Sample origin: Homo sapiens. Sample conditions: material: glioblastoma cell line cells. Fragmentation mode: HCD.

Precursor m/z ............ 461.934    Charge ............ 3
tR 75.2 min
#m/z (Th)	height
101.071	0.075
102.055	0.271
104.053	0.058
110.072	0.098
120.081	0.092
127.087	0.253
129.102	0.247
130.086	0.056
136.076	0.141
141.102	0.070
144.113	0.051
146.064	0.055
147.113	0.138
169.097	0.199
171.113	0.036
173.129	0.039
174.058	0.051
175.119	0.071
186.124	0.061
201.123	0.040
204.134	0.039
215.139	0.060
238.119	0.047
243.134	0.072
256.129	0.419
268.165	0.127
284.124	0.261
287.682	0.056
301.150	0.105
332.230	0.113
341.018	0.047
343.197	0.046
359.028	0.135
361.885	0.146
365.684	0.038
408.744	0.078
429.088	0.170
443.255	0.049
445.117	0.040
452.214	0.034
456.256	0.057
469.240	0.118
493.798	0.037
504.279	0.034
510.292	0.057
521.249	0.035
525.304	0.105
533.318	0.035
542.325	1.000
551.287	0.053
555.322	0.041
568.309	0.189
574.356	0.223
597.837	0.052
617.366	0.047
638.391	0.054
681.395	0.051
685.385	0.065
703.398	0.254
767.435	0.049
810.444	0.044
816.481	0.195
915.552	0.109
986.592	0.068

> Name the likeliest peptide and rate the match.
[+43.0058]-KEPAVLELEGKK
Match confidence: 0.99
Close rivals: none found

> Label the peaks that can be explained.
102.055 Imm-E, 129.102 y1-H2O+, 130.086 y1-NH3+, 141.102 int(PA-CO), 144.113 a1+, 147.113 y1+, 169.097 int(PA), 171.113 int(AV), 186.124 int(GK), 215.139 int(LE-CO), 243.134 int(LE), 268.165 int(PAV), 284.124 b2-NH3+, 287.682 y5++, 301.150 b2+, 332.230 y3+, 343.197 y6-H2O++, 361.885 y10+++, 408.744 y7++, 452.214 b4-NH3+, 456.256 precursor-NH3+++, 469.240 b4+, 493.798 y9++, 510.292 int(PAVLE), 533.318 y10-H2O++, 542.325 y10++, 551.287 b5-NH3+, 568.309 b5+, 574.356 y5+, 597.837 y11-H2O++, 681.395 b6+, 685.385 y6-H2O+, 703.398 y6+, 810.444 b7+, 816.481 y7+, 915.552 y8+, 986.592 y9+